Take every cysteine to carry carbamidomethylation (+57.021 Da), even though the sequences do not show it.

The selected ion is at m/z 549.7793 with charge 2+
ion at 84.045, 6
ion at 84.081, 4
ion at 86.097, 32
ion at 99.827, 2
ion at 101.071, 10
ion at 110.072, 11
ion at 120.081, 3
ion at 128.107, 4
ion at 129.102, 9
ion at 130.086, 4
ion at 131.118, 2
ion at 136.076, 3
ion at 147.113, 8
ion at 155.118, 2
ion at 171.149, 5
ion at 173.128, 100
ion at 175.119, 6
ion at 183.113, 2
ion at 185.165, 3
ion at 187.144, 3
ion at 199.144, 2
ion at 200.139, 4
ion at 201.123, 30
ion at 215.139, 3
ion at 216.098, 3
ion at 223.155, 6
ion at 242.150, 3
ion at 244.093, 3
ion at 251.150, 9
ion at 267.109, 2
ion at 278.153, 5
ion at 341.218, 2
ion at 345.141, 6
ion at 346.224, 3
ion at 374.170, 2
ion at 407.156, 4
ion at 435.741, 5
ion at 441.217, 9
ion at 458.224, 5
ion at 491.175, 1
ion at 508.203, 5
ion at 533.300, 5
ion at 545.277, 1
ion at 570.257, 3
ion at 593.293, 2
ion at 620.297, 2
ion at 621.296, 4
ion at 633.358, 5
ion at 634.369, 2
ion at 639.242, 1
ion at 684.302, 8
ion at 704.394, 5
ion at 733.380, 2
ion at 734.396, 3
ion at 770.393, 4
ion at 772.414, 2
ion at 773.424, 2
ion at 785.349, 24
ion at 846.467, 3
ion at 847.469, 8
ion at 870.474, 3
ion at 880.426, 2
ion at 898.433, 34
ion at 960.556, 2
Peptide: TVITNEYMK
Estimated probability: 99%
Alternative assignments: nothing close
Formula: C48H79N11O16S
Precursor mass error: +1.2 ppm
Matched intensity: 69%
Backbone bonds with an ion: 7 of 8
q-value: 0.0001
Taxon: Mus musculus
Measured neutral mass: 1097.544 Da
Order taken from the database: T1-V2
Identified fragments:
- a2, 173.128
- y7, 898.433
- Imm-L/I, 86.097
- b2, 201.123
- y6, 785.349
- y3, 441.217
- y1-H2O, 129.102
- y5, 684.302
- y1, 147.113
- internal TNE, 345.141
- Imm-E-H2O, 84.045
- internal ITNE, 458.224
- y2, 278.153
- internal TNEY, 508.203
- internal NEY, 407.156
- y1-NH3, 130.086
- Imm-K-NH3, 84.081
- internal NE, 244.093
- y4, 570.257
- internal TN, 216.098
- Imm-Y, 136.076
- internal IT-CO, 187.144
- internal IT, 215.139
- b2-H2O, 183.113
- y7-H2O, 880.426

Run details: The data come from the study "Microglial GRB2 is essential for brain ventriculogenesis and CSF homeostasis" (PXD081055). The sample comes from Mus musculus. The sample: material: whole brain; genotype: wild type (Grb2 fl/fl control). Digest: trypsin. The instrument in this experiment was Q Exactive Plus; ions were fragmented by HCD.